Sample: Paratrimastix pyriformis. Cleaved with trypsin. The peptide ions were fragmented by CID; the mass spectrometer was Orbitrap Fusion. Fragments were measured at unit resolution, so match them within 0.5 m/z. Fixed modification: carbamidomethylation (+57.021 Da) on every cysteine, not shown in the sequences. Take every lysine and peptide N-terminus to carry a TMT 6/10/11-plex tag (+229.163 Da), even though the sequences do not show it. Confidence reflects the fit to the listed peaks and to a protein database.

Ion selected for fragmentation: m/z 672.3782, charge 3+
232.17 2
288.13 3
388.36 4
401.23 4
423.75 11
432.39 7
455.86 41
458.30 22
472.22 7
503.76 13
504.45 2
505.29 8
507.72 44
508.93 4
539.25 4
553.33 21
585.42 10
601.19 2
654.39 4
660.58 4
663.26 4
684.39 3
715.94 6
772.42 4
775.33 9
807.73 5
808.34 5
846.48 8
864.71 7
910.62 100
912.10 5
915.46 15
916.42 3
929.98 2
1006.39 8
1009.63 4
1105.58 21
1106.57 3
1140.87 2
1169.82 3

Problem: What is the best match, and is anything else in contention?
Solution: DLPYGACVPEVLAILR
Probability: 99%

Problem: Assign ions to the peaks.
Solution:
mz,ion
288.13,y2
401.23,y3
423.75,b6 2+
455.86,y8 2+
458.30,b2
472.22,y4
503.76,b7 2+
505.29,y9 2+
553.33,b8 2+
585.42,y5
684.39,y6
715.94,b11 2+
772.42,b12 2+
775.33,b5
846.48,b6
864.71,b14 2+
910.62,y8
912.10,b15-H2O 2+
1006.39,b7
1009.63,y9
1105.58,b8
1106.57,b8 13C
1169.82,y10

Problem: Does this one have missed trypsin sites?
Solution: No missed cleavages.

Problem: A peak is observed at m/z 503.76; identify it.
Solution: The peak at m/z 503.76 is b7 2+: the first 7 residues (DLPYGAC), charge 2+.